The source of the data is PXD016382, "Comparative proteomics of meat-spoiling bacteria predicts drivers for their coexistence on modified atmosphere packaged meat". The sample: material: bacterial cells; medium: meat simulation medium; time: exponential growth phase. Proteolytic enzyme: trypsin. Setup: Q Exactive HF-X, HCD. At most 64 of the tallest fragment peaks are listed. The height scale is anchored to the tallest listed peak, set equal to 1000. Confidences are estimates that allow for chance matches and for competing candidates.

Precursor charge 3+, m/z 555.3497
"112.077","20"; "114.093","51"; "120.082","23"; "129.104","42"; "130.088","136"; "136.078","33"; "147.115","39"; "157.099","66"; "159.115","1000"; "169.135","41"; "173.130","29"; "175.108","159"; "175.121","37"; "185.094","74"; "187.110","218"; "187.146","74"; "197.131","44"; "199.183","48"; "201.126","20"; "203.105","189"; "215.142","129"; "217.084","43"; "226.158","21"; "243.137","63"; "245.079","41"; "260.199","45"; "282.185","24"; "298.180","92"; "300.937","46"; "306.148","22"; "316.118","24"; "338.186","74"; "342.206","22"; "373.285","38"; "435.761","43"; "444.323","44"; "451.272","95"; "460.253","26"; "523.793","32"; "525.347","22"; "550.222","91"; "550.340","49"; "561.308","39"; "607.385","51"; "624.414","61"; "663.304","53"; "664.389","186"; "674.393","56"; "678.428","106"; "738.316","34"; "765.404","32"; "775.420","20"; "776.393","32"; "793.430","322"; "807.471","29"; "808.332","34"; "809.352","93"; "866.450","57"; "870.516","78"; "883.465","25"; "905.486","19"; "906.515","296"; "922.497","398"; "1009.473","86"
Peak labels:
147.115 → y1+ +K
674.393 → y6+
870.516 → y8+ +PV
435.761 → y8++
525.347 → b5+
624.414 → b6+ +V
129.104 → y1-H2O+
130.088 → y1-NH3+
607.385 → b6-NH3+
Hits:
- SKLPVVVAPVTGQLQK | strong, 90%
Modifications: none
Calculated monoisotopic mass: 1663.0032 Da
Mass error: +14.4 ppm
Matched intensity: 10%
Bond coverage: 5 of 15
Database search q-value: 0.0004
Measured neutral mass: 1663.027 Da
Order taken from the database: S1-V5, V7-A8, P9-V10, T11-Q15
Probably co-isolated: TTIENVLYR (2+, m/z 554.81): y1+ 175.121, b2+ 203.105, y2+ 338.186, y3+ 451.272, y4+ 550.340, y5+ 664.389, y6+ 793.430, y7+ 906.515